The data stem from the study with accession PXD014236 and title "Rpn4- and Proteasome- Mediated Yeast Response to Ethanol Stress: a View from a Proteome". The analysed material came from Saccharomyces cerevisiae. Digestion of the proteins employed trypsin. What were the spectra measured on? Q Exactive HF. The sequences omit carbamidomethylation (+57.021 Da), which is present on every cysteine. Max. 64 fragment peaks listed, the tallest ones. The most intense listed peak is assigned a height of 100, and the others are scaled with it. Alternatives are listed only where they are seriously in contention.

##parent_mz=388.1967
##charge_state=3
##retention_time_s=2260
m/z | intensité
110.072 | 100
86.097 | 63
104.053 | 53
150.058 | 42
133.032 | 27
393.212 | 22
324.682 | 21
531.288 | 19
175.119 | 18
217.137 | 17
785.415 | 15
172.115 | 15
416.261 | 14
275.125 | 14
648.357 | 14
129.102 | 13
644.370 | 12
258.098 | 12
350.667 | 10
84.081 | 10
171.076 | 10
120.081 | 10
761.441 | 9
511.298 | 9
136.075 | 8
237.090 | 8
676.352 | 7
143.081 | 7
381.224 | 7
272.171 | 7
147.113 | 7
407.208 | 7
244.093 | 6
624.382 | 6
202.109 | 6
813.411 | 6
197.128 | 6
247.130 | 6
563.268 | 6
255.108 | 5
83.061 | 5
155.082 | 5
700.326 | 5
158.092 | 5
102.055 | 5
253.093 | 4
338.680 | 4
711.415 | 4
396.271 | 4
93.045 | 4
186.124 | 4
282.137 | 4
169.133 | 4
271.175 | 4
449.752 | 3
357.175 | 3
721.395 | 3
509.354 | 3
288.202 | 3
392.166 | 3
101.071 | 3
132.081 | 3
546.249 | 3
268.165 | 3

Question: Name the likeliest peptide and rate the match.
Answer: HHDRPGLLSM 0.99

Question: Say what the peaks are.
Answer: 150.058 -> y1, 237.090 -> y2, 275.125 -> b2, 546.249 -> b4, 700.326 -> b6, 350.667 -> b6 2+, 813.411 -> b7, 407.208 -> b7 2+, 247.130 -> a2, 785.415 -> a7, 155.082 -> PG internal, 253.093 -> HD internal, 268.165 -> PGL internal, 86.097 -> L/I immonium, 104.053 -> M immonium, 110.072 -> H immonium

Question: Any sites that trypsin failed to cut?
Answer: There are none.

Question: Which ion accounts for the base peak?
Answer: The peak at m/z 110.072 comes from H immonium, that is, the immonium ion of histidine.